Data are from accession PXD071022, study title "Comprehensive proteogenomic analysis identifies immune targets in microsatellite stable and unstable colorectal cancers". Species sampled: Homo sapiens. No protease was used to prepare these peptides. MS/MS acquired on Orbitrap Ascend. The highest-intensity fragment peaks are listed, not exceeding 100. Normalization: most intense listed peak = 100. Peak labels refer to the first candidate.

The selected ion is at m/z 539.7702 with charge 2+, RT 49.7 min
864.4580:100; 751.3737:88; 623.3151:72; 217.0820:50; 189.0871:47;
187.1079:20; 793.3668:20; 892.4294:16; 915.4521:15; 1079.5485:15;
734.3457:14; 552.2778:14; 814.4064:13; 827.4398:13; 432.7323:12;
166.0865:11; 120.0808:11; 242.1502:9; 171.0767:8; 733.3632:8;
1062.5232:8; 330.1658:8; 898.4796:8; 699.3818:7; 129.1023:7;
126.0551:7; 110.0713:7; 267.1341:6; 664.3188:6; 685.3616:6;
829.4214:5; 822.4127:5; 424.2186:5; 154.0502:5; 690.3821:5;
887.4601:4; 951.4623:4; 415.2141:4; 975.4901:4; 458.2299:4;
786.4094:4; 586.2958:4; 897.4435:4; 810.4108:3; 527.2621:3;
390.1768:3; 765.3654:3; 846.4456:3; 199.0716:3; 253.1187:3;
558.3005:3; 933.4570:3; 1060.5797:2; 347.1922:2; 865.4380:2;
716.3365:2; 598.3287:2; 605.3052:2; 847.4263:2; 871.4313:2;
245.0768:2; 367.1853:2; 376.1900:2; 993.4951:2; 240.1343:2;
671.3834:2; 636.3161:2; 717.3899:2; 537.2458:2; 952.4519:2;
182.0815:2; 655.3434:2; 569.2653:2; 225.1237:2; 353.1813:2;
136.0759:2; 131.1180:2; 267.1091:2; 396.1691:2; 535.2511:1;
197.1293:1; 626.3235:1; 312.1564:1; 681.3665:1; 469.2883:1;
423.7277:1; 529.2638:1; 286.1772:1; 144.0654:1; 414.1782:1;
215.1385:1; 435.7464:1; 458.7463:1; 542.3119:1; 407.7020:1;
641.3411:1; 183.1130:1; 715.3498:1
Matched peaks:
y2	187.1079
y3	286.1772
y4	415.2141
y5	552.2778
b2	267.1091
b3	414.1782
b4	527.2621
b5	664.3188
b6	793.3668
b7	892.4294
b3-H2O	396.1691
a6	765.3654
immonium H	110.0713
immonium F	120.0808
ID: HEFLHEVPA - 0.90
Monoisotopic mass: 1077.5243 Da; Precursor error: +1.4 ppm; Intensity explained: 14%; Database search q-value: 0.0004; Species: Homo sapiens; Residues the ladder does not order: H1-E2, P8-A9
Looks chimeric with: SELQARETF (2+), giving y1 166.0865, b2 217.0820, y2 267.1341, b3 330.1658, b5 529.2638, y5 623.3151, b6 685.3616, y6 751.3737, b7 814.4064, y7 864.4580, b8 915.4521, y8 993.4951